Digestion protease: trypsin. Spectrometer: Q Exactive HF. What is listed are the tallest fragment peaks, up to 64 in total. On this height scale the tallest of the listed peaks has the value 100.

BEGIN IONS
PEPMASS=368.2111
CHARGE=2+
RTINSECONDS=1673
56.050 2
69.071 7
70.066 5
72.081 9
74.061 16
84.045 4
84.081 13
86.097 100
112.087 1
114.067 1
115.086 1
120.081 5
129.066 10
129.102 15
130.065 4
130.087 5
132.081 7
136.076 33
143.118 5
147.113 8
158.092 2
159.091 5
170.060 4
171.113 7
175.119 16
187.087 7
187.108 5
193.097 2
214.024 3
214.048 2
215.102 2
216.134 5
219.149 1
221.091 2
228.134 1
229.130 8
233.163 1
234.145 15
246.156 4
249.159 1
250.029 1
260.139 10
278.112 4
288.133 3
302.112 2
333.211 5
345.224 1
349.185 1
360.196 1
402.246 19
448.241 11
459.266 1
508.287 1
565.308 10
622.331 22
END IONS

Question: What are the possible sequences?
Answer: IGYGVAR
Assignment confidence: 99%

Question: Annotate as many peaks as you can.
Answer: 86.097: immonium L/I, 136.076: immonium Y, 622.331: y6+, 402.246: y4+, 175.119: y1+, 565.308: y5+, 72.081: immonium V, 229.130: y2-NH3+, 171.113: b2+, 143.118: a2+, 278.112: GYG internal, 246.156: y2+, 193.097: GY-CO internal, 158.092: y1-NH3+, 221.091: GY internal, 112.087: immonium R-NH3, 345.224: y3+, 228.134: GVA internal